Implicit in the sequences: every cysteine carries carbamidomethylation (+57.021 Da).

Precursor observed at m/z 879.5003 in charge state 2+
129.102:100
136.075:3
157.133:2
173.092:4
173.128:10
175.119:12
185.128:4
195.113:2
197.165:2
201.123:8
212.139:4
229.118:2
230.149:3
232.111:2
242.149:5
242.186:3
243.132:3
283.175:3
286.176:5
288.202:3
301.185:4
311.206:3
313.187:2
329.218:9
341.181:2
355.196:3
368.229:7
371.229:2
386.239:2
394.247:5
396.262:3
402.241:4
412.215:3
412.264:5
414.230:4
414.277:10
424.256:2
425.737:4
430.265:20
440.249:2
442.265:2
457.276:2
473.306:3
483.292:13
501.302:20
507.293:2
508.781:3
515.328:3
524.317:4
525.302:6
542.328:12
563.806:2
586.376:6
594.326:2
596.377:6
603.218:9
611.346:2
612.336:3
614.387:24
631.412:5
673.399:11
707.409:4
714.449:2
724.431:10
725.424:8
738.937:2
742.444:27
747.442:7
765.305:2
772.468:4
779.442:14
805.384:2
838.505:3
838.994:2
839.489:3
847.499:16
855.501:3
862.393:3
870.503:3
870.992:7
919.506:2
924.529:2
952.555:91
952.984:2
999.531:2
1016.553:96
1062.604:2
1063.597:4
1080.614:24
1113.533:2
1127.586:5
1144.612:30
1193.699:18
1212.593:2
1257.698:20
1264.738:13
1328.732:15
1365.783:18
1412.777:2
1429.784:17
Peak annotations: 175.12 [y1+] | 288.20 [y2+] | 402.24 [y3+] | 515.33 [y4+] | 673.40 [y6+] | 772.47 [y7+] | 919.51 [y8+] | 1016.55 [y9+] | 508.78 [y9++] | 1144.61 [y10+] | 1257.70 [y11+] | 1328.73 [y12+] | 1429.78 [y13+] | 779.44 [y14++] | 201.12 [b2+] | 329.22 [b3+] | 430.27 [b4+] | 501.30 [b5+] | 614.39 [b6+] | 742.44 [b7+] | 855.50 [y8-CH4SO+] | 952.56 [y9-CH4SO+] | 999.53 [y9-NH3+] | 1080.61 [y10-CH4SO+] | 1127.59 [y10-NH3+] | 563.81 [y10-H2O++] | 1193.70 [y11-CH4SO+] | 1264.74 [y12-CH4SO+] | 1365.78 [y13-CH4SO+] | 747.44 [y14-CH4SO++] | 311.21 [b3-H2O+] | 483.29 [b5-H2O+] | 596.38 [b6-H2O+] | 724.43 [b7-H2O+] | 725.42 [b7-NH3+] | 173.13 [a2+] | 473.31 [a5+] | 714.45 [a7+] | 847.50 [precursor-CH4SO++] | 870.99 [precursor-NH3++] | 157.13 [AL-CO internal] | 173.09 [TA internal] | 185.13 [AL internal] | 212.14 [KT-H2O internal] | 230.15 [KT internal] | 242.15 [LQ internal] | 242.19 [LK internal] | 283.18 [KTA-H2O internal] | 286.18 [TAL internal] | 301.19 [KTA internal] | 313.19 [ALQ internal] | 371.23 [VSAL internal] | 414.23 [TALQ internal]
Plausible peptides:
#1 SLKTALQPM[+15.9949]VSALNIR, probability 0.99
Modifications: oxidation on M9
Chemical formula: C76H136N22O23S
Theoretical neutral mass: 1756.9869 Da
Mass error: -0.5 ppm
Intensity explained: 71%
Backbone bonds with an ion: 13 of 15
Protein match: Uromodulin (UMOD, P07911)
Location: 434-449
Order not shown by the fragments: S1-L2, S11-A12

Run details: Source organism: Homo sapiens. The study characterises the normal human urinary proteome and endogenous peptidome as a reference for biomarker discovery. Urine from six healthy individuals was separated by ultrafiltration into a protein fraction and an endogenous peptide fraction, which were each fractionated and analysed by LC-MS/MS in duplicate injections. Recorded for this sample: material: urine; clinical group: healthy; extract: protein fraction (ultrafiltration retentate, digested); fraction: fraction 6; method: LC-MS/MS, Q Exactive. Fragmentation type: HCD.